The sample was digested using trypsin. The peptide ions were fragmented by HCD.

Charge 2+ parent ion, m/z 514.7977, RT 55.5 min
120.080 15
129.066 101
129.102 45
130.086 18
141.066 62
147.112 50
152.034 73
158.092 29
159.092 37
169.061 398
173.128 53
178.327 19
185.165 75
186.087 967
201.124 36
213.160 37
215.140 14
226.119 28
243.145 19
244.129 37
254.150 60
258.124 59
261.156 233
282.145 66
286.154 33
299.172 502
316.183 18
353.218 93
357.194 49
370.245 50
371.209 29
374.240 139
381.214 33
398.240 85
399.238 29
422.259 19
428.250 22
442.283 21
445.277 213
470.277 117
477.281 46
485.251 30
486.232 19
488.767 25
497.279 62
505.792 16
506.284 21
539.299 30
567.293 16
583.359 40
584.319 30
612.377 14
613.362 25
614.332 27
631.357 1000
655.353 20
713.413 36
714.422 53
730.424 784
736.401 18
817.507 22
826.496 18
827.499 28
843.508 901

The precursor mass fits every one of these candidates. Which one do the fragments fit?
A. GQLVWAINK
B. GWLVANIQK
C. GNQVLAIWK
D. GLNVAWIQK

The answer is A. Matched b and y ions stand at 14 for A, 2 for B, 1 for C and 1 for D.

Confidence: confident
Assignments: 129.102 is y1-18; 130.086 is y1-17; 147.112 is y1; 158.092 is a2; 159.092 is immonium W; 169.061 is b2-17; 185.165 is internal-LV-28; 186.087 is b2; 213.160 is internal-LV; 243.145 is y2-18; 244.129 is y2-17; 258.124 is internal-WA; 261.156 is y2; 282.145 is b3-17; 286.154 is internal-VW; 299.172 is b3; 316.183 is y5^2+; 357.194 is internal-VWA; 370.245 is a4; 371.209 is internal-WAI; 374.240 is y3; 381.214 is b4-17; 398.240 is b4; 399.238 is internal-LVW; 422.259 is y7^2+; 428.250 is y4-17; 445.277 is y4; 470.277 is internal-LVWA; 485.251 is internal-WAIN; 505.792 is p-18^2+; 506.284 is p-17^2+; 567.293 is b5-17; 584.319 is b5; 614.332 is y5-17; 631.357 is y5; 655.353 is b6; 730.424 is y6; 843.508 is y7